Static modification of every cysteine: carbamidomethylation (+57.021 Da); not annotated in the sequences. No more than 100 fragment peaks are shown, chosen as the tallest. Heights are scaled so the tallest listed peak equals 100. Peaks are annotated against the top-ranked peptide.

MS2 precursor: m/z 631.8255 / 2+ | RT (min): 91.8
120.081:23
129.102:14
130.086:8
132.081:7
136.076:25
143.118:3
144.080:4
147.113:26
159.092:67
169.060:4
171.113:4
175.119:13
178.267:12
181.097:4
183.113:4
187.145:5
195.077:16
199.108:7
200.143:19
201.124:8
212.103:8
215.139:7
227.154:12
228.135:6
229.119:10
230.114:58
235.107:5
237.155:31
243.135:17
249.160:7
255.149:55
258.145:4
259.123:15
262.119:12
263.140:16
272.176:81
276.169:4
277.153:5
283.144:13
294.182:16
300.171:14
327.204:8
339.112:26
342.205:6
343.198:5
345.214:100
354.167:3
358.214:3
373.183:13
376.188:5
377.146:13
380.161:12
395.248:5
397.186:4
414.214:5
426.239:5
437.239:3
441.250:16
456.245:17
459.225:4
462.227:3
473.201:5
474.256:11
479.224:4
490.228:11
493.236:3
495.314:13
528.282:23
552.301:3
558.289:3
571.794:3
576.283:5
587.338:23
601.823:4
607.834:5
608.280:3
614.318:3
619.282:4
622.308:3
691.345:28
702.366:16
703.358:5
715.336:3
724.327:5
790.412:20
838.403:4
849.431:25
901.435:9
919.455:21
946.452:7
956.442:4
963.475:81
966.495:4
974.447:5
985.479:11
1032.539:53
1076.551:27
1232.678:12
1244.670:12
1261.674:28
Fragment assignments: imm(F) 120.08; y1-H2O+ 129.10; y1-NH3+ 130.09; y1+ 147.11; imm(W) 159.09; a2+ 272.18; b2+ 300.17; y3-H2O+ 327.20; y3+ 345.21; int. FDL 376.19; int. NFD 377.15; b3-NH3+ 397.19; b3+ 414.21; y4-H2O+ 456.25; y4+ 474.26; int. LNFD 490.23; y5+ 587.34; y6+ 702.37; y7+ 849.43; y8-NH3+ 946.45; y8+ 963.48; y9+ 1076.55
Suggested sequence: WLNFDLEPTK
Certainty: high
Mods: none | Theoretical neutral mass: 1261.6343 Da | Share of listed intensity explained: 41%
Another precursor seems to contribute: TQLEVYSFFK/2 at m/z 631.33, with b2+ 230.11; y2+ 294.18; b3+ 343.20; y3+ 441.25; y4+ 528.28; y5+ 691.35; y6+ 790.41; y7+ 919.46; y8+ 1032.54

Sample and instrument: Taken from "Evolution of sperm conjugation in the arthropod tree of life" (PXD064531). The sample: organism: Cuerna striata; material: spermatostyles (pooled from several males); extract: SDS-PAGE gel slice, in-gel tryptic digest; fraction: gel slice 3. Proteins were proteolysed with trypsin. Acquisition instrument: Orbitrap Fusion Lumos.